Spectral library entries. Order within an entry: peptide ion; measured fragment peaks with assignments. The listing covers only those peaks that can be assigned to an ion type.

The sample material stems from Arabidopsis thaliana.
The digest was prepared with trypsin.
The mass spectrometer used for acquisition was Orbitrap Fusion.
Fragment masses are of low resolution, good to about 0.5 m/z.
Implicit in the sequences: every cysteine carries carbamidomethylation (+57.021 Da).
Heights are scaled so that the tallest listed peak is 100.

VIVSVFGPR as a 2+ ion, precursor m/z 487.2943
175.1 7 y1
185.2 36 a2
213.1 17 b2
255.2 6 y2-NH3
312.2 8 b3
459.3 8 y4-NH3
476.3 14 y4
575.4 8 y5
662.4 41 y6
663.3 13 y6 M+1
761.4 100 y7
762.4 35 y7 M+1
874.5 9 y8
Posterior probability: 99%

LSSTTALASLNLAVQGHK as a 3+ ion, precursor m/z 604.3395
130.0 30 y1-NH3
173.1 37 a2
201.1 34 b2
341.2 43 y3
469.3 44 y4
568.4 48 y5
569.3 48 y11²⁺
639.4 95 y6
640.3 35 y6 M+1
661.4 30 y13²⁺
745.4 31 b8
752.4 54 y7
753.4 31 y7 M+1
866.5 86 y8
867.5 30 y8 M+1
979.7 28 y9
1066.6 100 y10
1067.6 56 y10 M+1
1137.7 100 y11
1138.6 51 y11 M+1
1250.7 32 y12
Posterior probability: 99%